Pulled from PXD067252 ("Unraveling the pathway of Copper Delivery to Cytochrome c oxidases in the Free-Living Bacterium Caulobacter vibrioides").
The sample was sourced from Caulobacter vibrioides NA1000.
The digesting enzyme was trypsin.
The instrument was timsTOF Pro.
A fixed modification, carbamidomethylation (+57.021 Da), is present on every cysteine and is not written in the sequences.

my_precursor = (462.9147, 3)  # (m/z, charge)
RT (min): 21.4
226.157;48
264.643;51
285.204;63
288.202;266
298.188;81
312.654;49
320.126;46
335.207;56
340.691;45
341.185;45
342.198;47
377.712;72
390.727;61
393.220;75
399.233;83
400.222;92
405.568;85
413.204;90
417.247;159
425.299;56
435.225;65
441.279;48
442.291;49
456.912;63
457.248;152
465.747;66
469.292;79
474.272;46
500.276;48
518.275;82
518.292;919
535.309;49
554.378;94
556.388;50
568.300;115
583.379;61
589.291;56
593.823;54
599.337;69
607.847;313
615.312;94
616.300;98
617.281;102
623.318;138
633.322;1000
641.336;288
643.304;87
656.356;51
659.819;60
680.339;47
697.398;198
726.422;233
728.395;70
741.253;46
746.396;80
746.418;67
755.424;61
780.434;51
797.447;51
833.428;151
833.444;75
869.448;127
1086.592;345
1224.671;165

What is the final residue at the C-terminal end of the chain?
Arginine, R.

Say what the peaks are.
{"285.20": "int. KR", "288.20": "y2", "312.65": "b6-NH3++", "377.71": "b7++", "399.23": "y3-H2O", "400.22": "y3-NH3", "405.57": "y10+++", "413.20": "int. PSLD", "417.25": "y3", "435.23": "b8++", "456.91": "parent-H2O+++", "457.25": "b4", "465.75": "y8++", "500.28": "y4-H2O", "518.29": "y4", "599.34": "y10-NH3++", "607.85": "y10++", "615.31": "y5-H2O", "616.30": "y5-NH3", "623.32": "b6-H2O", "633.32": "y5", "641.34": "b6", "656.36": "y11-H2O++", "728.40": "y6-H2O", "746.40": "y6", "833.44": "y7", "869.45": "b8", "1086.59": "y9"}

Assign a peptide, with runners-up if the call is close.
1. GDKRPSLDTELR, probability 99%